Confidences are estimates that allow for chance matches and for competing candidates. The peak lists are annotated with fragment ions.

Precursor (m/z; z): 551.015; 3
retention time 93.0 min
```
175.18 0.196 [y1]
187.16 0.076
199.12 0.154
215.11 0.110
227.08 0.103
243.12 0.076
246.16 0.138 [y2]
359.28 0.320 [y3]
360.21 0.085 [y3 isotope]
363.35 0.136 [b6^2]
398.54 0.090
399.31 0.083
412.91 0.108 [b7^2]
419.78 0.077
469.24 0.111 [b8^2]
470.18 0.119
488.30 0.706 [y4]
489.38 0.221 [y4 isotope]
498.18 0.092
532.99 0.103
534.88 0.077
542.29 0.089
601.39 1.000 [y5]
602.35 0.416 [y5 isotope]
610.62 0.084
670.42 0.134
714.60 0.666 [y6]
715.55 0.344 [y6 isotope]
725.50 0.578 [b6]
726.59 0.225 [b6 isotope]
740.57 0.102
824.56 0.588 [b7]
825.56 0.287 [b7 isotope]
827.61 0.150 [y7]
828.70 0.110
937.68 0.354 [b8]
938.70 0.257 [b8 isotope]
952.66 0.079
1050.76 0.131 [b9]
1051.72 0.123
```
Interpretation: LRQLVDVLLLEIAR
Reliability: 0.99
Modified residues: none
Chemical formula: C75H135N21O20
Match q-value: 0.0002
Precursor neutral mass: 1650.023 Da
Residues the ladder does not order: L1-D6

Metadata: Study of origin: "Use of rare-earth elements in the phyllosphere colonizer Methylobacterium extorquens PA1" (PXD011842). Organism of origin: Methylorubrum extorquens PA1. Experimental condition: strain: PA1; material: bacterial cells. The proteins were cleaved with trypsin. Spectra were acquired by HCD fragmentation; the instrument was Orbitrap Fusion. Fragment m/z values are accurate only to about 0.5.